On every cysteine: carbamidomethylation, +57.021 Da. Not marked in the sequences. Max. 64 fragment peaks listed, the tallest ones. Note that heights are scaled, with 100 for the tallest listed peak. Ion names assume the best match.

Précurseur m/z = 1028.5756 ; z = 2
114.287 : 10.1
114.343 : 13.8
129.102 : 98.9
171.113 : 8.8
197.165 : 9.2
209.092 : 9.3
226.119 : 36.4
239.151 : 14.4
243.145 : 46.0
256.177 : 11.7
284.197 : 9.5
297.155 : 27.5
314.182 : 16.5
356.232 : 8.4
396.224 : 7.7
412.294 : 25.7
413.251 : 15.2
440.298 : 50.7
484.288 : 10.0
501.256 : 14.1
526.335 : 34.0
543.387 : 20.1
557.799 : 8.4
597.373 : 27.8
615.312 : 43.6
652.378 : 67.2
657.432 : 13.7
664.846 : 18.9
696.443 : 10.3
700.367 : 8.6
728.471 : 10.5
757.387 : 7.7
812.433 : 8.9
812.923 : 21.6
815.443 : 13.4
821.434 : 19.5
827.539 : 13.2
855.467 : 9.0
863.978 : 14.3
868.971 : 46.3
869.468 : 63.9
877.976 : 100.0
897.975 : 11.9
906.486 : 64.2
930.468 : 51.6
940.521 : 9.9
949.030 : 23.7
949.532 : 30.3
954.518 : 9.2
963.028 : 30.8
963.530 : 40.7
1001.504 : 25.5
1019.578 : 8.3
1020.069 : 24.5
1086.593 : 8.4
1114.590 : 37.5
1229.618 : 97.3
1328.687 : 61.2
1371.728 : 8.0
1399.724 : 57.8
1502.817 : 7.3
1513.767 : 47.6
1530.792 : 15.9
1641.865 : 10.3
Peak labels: 543.387 y5 | 657.432 y6 | 728.471 y7 | 827.539 y8 | 256.177 b2 | 440.298 b4 | 652.378 b6 | 815.443 b7 | 930.468 b8 | 1001.504 b9 | 501.256 b9^2 | 1114.590 b10 | 557.799 b10^2 | 1229.618 b11 | 615.312 b11^2 | 1328.687 b12 | 664.846 b12^2 | 1399.724 b13 | 700.367 b13^2 | 1513.767 b14 | 757.387 b14^2 | 1641.865 b15 | 821.434 b15^2 | 877.976 b16^2 | 906.486 b17^2 | 963.028 b18^2 | 284.197 y3-H2O | 239.151 b2-NH3 | 812.433 b15-H2O^2 | 812.923 b15-NH3^2 | 868.971 b16-H2O^2 | 869.468 b16-NH3^2 | 897.975 b17-NH3^2 | 954.518 b18-NH3^2 | 1086.593 a10 | 1371.728 a13 | 1019.578 precursor-H2O^2 | 1020.069 precursor-NH3^2 | 171.113 internal VA | 243.145 internal NK | 314.182 internal ANK | 356.232 internal NKI | 412.294 internal KIGI | 413.251 internal VANK | 963.530 b18^2 isotope
Best candidate: VRLAPDYDALDVANKIGII
Chance of being right: 99%
Molecular formula: C93H154N24O28
Mass error: +0.1 ppm
Backbone bonds with an ion: 15 of 18
Protein match: Large ribosomal subunit protein uL23 (RPL23A, P62750)
Position in protein: 138-156
Precursor neutral mass: 2055.137 Da

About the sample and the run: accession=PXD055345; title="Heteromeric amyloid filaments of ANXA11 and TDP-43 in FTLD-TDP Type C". Species: Homo sapiens. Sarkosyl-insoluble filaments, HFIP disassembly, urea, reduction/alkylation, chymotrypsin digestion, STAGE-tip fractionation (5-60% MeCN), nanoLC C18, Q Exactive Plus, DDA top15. Recorded for this sample: material: prefrontal cortex, sarkosyl-insoluble filament extract; clinical group: FTLD-TDP type C; extract: sarkosyl-insoluble, chymotrypsin digest; fraction: 3. Cleaved with chymotrypsin. The mass spectrometer used was Q Exactive Plus, with HCD as the fragmentation method.